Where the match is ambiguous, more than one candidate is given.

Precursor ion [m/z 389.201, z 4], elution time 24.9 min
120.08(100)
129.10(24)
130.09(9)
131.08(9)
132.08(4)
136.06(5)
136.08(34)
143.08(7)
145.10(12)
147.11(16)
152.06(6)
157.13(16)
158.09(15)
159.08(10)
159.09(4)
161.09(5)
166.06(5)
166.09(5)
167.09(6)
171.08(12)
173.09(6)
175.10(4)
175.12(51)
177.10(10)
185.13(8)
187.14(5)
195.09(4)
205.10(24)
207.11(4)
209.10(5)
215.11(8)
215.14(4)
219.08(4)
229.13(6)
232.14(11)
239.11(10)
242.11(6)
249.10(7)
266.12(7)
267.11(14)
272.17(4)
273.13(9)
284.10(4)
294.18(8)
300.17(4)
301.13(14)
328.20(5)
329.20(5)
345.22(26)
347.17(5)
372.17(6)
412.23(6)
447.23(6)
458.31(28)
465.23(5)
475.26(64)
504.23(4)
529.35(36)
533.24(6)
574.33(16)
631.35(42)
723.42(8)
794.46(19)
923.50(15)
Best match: ASTAYHEAGHAIIGR [high]
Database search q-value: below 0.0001; From protein: ATP-dependent zinc metalloprotease FtsH (ftsH, B4F2B3); Measured neutral mass: 1552.775 Da; Residues whose order the peaks leave open: A1-S2, T3-H6, G9-H10
Assigned peaks:
ion	m/z
y1	175.12
y2	232.14
y3	345.22
y4	458.31
y5	529.35
y7	723.42
y8	794.46
y9	923.50
b2	159.08
y1-NH3	158.09
y2-NH3	215.11
y3-NH3	328.20
b3-H2O	242.11
a2	131.08
internal AGH	266.12
internal AYH	372.17
immonium Y	136.08

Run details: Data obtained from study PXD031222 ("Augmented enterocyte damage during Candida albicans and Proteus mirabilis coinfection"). Species listed for the study: Candida albicans and Proteus mirabilis HI4320. Experimental condition: strain: HI4320; medium: KBM cell culture medium; treatment: none (unconditioned medium); time: 5 h. Digestion of the proteins employed trypsin. Acquisition was done on Q Exactive HF.